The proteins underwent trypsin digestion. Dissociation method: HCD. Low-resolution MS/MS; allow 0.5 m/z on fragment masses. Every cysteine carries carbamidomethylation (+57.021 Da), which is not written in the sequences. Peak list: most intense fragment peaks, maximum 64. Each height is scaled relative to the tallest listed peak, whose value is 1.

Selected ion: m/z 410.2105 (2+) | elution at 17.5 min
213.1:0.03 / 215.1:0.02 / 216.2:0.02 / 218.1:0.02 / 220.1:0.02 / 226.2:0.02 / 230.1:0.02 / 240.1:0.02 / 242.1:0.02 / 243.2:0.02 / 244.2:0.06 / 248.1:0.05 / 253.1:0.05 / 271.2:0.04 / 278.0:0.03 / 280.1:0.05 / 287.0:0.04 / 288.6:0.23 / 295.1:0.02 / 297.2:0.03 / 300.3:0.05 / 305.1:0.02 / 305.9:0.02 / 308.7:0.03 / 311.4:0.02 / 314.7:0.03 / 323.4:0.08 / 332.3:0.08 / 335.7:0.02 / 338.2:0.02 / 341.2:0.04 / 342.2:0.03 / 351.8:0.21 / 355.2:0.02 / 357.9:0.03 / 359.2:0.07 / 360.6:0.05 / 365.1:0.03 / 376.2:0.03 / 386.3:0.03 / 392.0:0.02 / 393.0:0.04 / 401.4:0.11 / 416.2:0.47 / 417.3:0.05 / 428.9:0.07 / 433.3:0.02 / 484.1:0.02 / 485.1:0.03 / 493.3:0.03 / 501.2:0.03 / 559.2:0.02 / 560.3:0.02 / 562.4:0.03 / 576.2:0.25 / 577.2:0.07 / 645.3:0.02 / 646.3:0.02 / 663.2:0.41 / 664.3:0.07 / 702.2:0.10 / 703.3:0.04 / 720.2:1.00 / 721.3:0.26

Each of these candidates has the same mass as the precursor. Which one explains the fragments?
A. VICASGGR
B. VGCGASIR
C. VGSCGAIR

It is C, VGSCGAIR.

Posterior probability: 0.99
Fragment annotation: 244.2 b3, 288.6 y5++, 351.8 y7-H2O++, 359.2 y3, 401.4 prec-H2O++, 416.2 y4, 417.3 y4 isotope, 559.2 y5-NH3, 576.2 y5, 577.2 y5 isotope, 663.2 y6, 664.3 y6 isotope, 702.2 y7-H2O, 720.2 y7, 721.3 y7 isotope